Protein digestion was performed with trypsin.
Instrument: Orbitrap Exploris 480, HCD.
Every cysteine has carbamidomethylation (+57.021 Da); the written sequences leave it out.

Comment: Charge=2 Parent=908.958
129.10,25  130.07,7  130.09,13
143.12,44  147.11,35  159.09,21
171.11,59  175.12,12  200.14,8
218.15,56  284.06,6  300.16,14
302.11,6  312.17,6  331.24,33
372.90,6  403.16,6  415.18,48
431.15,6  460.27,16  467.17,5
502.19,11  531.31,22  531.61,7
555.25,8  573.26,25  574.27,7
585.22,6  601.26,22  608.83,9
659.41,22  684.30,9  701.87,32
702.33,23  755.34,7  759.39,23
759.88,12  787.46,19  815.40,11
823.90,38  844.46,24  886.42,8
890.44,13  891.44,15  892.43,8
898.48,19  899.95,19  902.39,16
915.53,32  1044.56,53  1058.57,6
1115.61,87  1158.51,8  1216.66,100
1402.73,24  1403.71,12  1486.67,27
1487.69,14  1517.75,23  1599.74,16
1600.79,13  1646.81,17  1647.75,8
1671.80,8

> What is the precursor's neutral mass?
A neutral mass of 1815.901 Da follows from (m/z − 1.00728) × 2.

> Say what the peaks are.
ion	m/z
y11	1216.66
y10	1115.61
b2	171.11
y2	218.15
y9	1044.56
b4	415.18
a2	143.12
y14(2+)	823.90
y1	147.11
y3	331.24
y8	915.53
y12(2+)	701.87
b13	1486.67
y1-18	129.10
y12	1402.73
y13	1517.75
y13(2+)	759.39
y5	531.31
b5	601.26
y6	659.41
imm(W)	159.09
y8-17	898.48
precursor-18(2+)	899.95
y7	787.46
y14	1646.81
y4	460.27
b14	1599.74
b8	902.39
b3	300.16
y1-17	130.09
y14-17(2+)	815.40
b6-18	684.30
y11(2+)	608.83
b10	1158.51
y2-18	200.14
b7-18	755.34
int. DWT	403.16

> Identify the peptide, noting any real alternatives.
1. AVEDWTAEQQKAELAK [0.99]

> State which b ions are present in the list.
b2, b3, b4, b5, b8, b10, b13 and b14.